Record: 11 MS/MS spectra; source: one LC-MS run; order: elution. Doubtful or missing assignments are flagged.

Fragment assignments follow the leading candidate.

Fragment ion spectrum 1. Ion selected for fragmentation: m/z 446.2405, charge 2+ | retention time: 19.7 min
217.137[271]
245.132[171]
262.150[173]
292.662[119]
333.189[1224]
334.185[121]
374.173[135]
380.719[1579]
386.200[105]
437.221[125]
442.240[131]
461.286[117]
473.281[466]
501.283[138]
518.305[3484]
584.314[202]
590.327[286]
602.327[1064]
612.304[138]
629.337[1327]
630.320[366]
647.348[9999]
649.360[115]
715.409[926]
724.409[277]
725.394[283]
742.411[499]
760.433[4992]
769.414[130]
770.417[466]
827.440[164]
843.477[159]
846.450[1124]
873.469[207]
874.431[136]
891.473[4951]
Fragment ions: {"y2": 262.150, "y3": 333.189, "y4": 518.305, "y5": 647.348, "y6": 760.433, "y6++": 380.719, "b2": 245.132, "b3": 374.173, "y4-NH3": 501.283, "y5-H2O": 629.337, "a2": 217.137, "parent": 891.473}
Suggested sequence: MLEK(+57.02)ASR
Assignment confidence: 75%
Also possible: none of these [25%]

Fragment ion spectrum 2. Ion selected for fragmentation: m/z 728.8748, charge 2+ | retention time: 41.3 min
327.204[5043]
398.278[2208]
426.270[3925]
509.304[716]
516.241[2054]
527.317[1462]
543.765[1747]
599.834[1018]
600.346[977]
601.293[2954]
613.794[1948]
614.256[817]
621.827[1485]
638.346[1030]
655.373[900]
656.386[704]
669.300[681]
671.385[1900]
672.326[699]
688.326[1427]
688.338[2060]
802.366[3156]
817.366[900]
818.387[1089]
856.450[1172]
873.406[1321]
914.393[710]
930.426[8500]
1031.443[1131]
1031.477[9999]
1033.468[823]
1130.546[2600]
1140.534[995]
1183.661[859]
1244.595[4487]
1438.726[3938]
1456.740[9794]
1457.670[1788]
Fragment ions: {"y5": 601.293, "y6": 688.326, "y7": 802.366, "y8": 873.406, "y9": 930.426, "y10": 1031.477, "y10++": 516.241, "y11": 1130.546, "y12": 1244.595, "y13++": 672.326, "b3": 327.204, "b4": 426.270, "b5": 527.317, "b7": 655.373, "b9": 856.450, "y12-H2O++": 613.794, "b5-H2O": 509.304, "b7-NH3": 638.346, "a4": 398.278, "parent": 1456.740}
Suggested sequence: LVNVTGANSPEEAR
Assignment confidence: 99%
Share of listed intensity explained: 73% | Protein match: Internal (Core) protein (A0A6M4B765)

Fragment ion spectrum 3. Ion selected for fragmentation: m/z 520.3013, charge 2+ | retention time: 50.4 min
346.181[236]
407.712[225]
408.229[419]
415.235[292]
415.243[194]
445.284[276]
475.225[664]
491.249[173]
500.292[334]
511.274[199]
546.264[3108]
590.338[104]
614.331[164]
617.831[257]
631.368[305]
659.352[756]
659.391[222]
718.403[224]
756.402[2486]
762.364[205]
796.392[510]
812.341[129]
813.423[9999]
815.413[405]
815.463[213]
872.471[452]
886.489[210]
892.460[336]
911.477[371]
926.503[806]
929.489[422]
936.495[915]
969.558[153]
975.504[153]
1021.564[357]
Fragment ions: {"y3": 346.181, "y4": 475.225, "y5": 546.264, "y6": 659.352, "y7": 756.402, "y8": 813.423, "y9": 926.503, "y8-NH3": 796.392}
Suggested sequence: LIGPLAEGNR
Assignment confidence: 99%
Share of listed intensity explained: 71%

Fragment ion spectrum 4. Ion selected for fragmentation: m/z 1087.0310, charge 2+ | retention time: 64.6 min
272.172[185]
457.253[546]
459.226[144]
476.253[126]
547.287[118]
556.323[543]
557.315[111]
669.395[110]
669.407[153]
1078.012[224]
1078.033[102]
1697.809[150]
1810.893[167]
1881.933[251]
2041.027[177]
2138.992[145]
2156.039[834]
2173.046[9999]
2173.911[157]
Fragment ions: {"y2": 272.172, "y4": 457.253, "y5": 556.323, "y6": 669.407, "y15": 1697.809, "y16": 1810.893, "y17": 1881.933, "b4": 476.253, "b5": 547.287, "b4-NH3": 459.226, "parent": 2173.046}
Suggested sequence: QYALADNNN(+0.98)GQQWIVGQPR
Assignment confidence: 55%
Also possible: QYALADN(+0.98)NNGQQWIVGQPR [15%]; QYALADNN(+0.98)NGQQWIVGQPR [10%]; none of these [20%]

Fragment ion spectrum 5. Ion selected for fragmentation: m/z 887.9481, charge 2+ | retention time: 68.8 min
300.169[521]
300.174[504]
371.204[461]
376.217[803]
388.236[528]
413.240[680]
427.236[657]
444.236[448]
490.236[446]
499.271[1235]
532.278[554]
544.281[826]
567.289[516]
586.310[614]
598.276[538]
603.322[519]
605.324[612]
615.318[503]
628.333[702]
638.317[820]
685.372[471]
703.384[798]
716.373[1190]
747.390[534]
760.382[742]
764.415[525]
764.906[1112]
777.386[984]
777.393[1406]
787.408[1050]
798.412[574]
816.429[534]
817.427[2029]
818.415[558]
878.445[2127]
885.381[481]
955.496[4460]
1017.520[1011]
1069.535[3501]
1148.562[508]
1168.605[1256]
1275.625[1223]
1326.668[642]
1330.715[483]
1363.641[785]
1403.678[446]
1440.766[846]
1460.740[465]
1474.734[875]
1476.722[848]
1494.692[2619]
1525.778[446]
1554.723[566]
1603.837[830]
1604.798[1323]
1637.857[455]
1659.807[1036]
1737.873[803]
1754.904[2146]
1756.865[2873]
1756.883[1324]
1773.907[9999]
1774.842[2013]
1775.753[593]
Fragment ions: {"y13": 1275.625, "y13++": 638.317, "y14": 1403.678, "y15": 1474.734, "b2": 300.169, "b3": 371.204, "b4": 499.271, "parent-H2O++": 878.445}
Suggested sequence: LWAQPEVATAMATAGEK as its M+1 isotope
Assignment confidence: 35%
Also possible: none of these [65%]

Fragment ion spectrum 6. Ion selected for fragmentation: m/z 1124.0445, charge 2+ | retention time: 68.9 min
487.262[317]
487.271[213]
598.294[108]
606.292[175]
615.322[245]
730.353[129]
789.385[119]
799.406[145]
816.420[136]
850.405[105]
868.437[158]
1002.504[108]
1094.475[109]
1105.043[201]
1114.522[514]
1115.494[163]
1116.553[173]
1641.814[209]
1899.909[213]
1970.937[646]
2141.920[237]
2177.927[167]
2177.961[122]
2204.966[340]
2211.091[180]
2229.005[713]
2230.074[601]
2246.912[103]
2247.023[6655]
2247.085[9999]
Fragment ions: {"y4": 487.262, "y5": 615.322, "y6": 730.353, "y14": 1641.814, "y17": 1899.909, "y18": 1970.937, "b6": 606.292, "b8": 816.420, "b9": 1002.504, "y5-NH3": 598.294, "b8-NH3": 799.406, "parent": 2247.085}
Suggested sequence: YIANSGPLWQNTTADQPGWK
Assignment confidence: 90%
Share of listed intensity explained: 53% | Protein match: Tail fiber protein (A0A6M4B7C7)

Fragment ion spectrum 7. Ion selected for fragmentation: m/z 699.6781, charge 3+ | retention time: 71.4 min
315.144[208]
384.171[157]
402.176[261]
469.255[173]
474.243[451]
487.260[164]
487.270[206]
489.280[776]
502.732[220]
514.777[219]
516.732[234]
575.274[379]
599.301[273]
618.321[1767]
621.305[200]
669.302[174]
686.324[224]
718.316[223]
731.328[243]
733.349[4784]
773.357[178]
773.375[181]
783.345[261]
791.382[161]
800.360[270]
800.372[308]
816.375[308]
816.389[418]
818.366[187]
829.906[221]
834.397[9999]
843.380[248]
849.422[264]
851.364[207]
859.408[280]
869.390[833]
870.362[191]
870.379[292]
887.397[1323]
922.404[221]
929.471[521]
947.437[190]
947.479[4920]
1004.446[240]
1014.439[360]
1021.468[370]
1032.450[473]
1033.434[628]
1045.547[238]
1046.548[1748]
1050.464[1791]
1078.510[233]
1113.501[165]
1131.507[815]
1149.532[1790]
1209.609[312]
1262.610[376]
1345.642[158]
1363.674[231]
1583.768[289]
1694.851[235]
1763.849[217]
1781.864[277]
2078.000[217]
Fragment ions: nothing assigned
Suggested sequence: unassigned

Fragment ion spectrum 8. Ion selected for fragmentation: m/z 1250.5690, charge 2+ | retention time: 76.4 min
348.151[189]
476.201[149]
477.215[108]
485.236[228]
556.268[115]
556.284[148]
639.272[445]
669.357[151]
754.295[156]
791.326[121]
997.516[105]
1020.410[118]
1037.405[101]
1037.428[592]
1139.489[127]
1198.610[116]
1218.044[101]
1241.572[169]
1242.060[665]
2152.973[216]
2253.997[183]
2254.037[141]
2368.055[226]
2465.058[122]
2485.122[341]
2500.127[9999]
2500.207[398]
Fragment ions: {"y3": 348.151, "y5": 476.201, "y6": 639.272, "y7": 754.295, "y9": 1037.428, "b5": 485.236, "b6": 556.268, "b7": 669.357, "b10": 997.516, "b21": 2152.973, "b22": 2254.037, "b23": 2368.055, "y9-NH3": 1020.410, "parent-H2O++": 1241.572, "parent-NH3++": 1242.060, "parent": 2500.127}
Suggested sequence: QAVADALWAAHNGGTPWDYGATNN
Assignment confidence: 90%
Share of listed intensity explained: 88% | Protein match: Baseplate protein J-like barrel domain-containing protein (A0A6M4B7M4)

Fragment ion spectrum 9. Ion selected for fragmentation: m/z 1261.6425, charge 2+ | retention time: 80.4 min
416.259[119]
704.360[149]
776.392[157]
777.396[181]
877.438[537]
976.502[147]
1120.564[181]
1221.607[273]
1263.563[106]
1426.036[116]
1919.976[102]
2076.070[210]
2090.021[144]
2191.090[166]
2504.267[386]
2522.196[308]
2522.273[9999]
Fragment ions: {"y3": 416.259, "y7": 776.392, "y8": 877.438, "y9": 976.502, "y11": 1120.564, "y12": 1221.607, "y18": 1919.976, "y20": 2076.070, "y21": 2191.090, "b7": 704.360, "b21-NH3": 2090.021, "parent": 2522.273}
Suggested sequence: ALFDVGTEQQVLTGSVTGSTDQLR
Assignment confidence: 90%
Share of listed intensity explained: 92%

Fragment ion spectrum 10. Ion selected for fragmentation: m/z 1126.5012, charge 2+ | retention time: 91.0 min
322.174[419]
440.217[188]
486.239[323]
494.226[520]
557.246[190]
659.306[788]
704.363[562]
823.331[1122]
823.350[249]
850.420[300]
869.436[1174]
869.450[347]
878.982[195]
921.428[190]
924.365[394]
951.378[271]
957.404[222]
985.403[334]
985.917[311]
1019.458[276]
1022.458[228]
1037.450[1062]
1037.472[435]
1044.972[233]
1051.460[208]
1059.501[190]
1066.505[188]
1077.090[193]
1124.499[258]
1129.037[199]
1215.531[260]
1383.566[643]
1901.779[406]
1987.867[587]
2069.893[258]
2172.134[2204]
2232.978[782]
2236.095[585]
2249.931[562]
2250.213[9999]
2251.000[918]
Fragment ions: {"y3": 322.174, "y6": 659.306, "y8": 869.436, "y11": 1215.531, "b7": 823.331, "b8": 924.365, "b9": 1037.472, "b12": 1383.566, "b18": 1987.867, "b9-H2O": 1019.458, "b19-NH3": 2069.893}
Suggested sequence: IDENGYMTIEGC(+57.02)PISSYGVF
Assignment confidence: 90%
Share of listed intensity explained: 22% | Protein match: Virion protein (A0A6M4B745)

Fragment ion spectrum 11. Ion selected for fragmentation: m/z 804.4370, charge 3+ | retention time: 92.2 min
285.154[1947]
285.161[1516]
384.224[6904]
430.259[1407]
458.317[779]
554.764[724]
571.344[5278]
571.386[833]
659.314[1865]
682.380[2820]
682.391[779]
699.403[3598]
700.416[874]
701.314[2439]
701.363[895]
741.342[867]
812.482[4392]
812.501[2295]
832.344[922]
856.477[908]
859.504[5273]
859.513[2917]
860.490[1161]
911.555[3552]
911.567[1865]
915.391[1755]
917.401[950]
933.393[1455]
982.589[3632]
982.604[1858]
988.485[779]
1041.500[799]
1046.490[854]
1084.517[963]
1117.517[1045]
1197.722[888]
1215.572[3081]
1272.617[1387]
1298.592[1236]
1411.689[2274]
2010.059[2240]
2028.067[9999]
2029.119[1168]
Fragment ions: {"y5": 571.344, "y6": 699.403, "y7": 812.482, "y8": 911.555, "y9": 982.589, "y20": 2028.067, "b3": 285.154, "b4": 384.224, "b12": 1084.517, "b13": 1215.572, "y6-NH3": 682.380, "y20-H2O": 2010.059, "b14-H2O": 1298.592, "b15-H2O": 1411.689}
Suggested sequence: VNAVPASSTGEAMTLAVLQPVLDK
Assignment confidence: 90%
Share of listed intensity explained: 56% | Protein match: Uncharacterized protein (A0A6M4B9K2)

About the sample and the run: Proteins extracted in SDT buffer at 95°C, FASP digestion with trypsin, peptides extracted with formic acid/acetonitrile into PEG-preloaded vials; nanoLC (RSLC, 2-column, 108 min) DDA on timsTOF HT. Enzyme: trypsin. Analysis was carried out on timsTOF HT.